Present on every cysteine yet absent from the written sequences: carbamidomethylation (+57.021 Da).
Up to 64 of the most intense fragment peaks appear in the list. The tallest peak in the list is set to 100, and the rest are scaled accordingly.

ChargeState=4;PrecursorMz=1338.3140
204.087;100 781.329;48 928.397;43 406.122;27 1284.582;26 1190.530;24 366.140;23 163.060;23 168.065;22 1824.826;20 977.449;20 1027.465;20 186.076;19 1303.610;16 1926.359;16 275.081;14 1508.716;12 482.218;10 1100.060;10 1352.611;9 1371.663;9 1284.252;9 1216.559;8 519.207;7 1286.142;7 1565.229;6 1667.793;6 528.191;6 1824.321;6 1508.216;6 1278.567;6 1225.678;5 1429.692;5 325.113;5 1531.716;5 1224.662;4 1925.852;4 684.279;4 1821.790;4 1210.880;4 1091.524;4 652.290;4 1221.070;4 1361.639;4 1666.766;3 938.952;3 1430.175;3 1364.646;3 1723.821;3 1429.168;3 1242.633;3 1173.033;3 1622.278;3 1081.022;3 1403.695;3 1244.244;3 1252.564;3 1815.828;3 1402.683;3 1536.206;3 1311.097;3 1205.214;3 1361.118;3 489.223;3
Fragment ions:
  482.218 y3 +FCR
  684.279 y5 +SD
  781.329 y6 +P
  928.397 y7 +F
  1027.465 y8 +V
  1190.530 y9 +Y
  1303.610 y10 +L
  1402.683 y11 +V
  1531.716 y12 +E
  1100.060 y18++
  1371.663 y23++
  1429.168 y24++ +D
  1508.216 y26++ +GT
  1565.229 y27++ +N
  275.081 b2 +CN
  406.122 b3 +M
  519.207 b4 +I
  1173.033 b21++
  1311.097 b23++ +LY
  1221.070 b22-NH3++
  168.065 ox HexNAc-2H2O
  186.076 ox HexNAc-H2O
  204.087 ox HexNAc
  366.140 ox HexHexNAc
  528.191 ox Hex2HexNAc
  1216.559 Y0+++
  1284.252 Y1+++
  1824.321 Y0++
  1284.582 Y1+++ M+1
  1403.695 y11 M+1
  1508.716 y26++ M+1
  1824.826 Y0++ M+1
Candidate: CNMIN[Glycan:HexNAc2Hex8]GTDGDSFHPLITKDEVLYVFPSDFCR
Posterior probability: 0.90
Lower-ranked matches: none
Monoisotopic mass: 5349.2344 Da
Error: -1.4 ppm
Intensity explained: 75%
Bond coverage: 16 of 30
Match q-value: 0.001
Protein's organism: Homo sapiens

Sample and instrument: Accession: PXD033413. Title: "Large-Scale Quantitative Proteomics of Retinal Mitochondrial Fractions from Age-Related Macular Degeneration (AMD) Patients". The sample comes from Homo sapiens. Conditions of this sample: material: retinal pigment epithelium, organelle-enriched fraction; clinical group: early AMD (Minnesota Grading System stage 2). Cleavage enzyme: trypsin. The instrument used was Orbitrap Fusion Lumos.